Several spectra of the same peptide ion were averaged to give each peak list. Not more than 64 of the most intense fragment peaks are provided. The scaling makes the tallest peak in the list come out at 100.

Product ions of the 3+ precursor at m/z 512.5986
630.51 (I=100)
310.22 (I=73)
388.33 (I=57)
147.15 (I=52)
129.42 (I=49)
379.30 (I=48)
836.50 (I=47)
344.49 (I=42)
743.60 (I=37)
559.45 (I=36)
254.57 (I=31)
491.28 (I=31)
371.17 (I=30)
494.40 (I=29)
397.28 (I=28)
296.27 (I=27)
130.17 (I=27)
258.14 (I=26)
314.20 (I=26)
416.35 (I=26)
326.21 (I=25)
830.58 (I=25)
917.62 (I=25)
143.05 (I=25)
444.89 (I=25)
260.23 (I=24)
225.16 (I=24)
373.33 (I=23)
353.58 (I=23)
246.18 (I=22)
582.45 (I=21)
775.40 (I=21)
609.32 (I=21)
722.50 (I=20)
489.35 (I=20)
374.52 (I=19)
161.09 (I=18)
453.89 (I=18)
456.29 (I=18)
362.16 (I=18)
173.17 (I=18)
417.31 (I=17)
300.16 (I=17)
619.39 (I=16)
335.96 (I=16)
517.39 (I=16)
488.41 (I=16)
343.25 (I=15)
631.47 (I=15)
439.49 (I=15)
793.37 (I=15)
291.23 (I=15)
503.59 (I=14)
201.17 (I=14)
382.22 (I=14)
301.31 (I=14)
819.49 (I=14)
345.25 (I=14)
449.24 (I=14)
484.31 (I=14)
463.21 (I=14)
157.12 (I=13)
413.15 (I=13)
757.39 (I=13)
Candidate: HSHEQSSLAADLLK [confident]
Explained intensity: 44%; Cleavages seen: 12 of 13; Stretches of unproven order: H1-S2
Annotated peaks: 147.15 y1; 260.23 y2; 373.33 y3; 488.41 y4; 559.45 y5; 630.51 y6; 743.60 y7; 830.58 y8; 917.62 y9; 225.16 b2; 362.16 b3; 491.28 b4; 246.18 b4^2+; 619.39 b5; 310.22 b5^2+; 793.37 b7; 397.28 b7^2+; 453.89 b8^2+; 489.35 b9^2+; 582.45 b11^2+; 130.17 y1-NH3; 775.40 b7-H2O; 444.89 b8-H2O^2+; 631.47 y6 isotope

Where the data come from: Taxonomy: Zea mays. Method used for fragmentation: HCD. MS2 resolution: low (0.5 m/z tolerance).